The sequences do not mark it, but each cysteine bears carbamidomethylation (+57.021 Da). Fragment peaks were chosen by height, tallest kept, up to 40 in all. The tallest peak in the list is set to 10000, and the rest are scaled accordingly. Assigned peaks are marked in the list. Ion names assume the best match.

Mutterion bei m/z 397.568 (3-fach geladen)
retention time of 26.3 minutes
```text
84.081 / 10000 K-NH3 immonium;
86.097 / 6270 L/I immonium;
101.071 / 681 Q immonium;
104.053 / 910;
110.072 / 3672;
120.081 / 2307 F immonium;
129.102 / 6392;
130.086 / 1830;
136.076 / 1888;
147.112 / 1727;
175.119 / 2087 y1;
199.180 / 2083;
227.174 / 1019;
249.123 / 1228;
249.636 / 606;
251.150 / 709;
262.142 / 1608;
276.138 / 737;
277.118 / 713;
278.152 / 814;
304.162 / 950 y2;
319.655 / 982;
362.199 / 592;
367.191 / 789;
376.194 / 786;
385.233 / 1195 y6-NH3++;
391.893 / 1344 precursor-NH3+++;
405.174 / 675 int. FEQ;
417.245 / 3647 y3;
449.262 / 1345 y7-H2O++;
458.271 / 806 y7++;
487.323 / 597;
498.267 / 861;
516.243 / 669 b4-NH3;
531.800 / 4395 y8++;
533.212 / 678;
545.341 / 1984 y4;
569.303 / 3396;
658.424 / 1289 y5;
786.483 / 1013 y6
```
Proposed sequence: KFEQLKIER
Confidence in the match: 99%
Modifications: none
Chemical formula: C54H91N15O15
Share of listed intensity explained: 54%
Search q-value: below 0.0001
Protein: Polyadenylate-binding protein (100113726, A0A7M7J6Q0)
Protein positions: 281-289
Taxon: Nasonia vitripennis

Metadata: The material is from Nasonia vitripennis. The digesting enzyme was trypsin. The instrument was Q Exactive HF.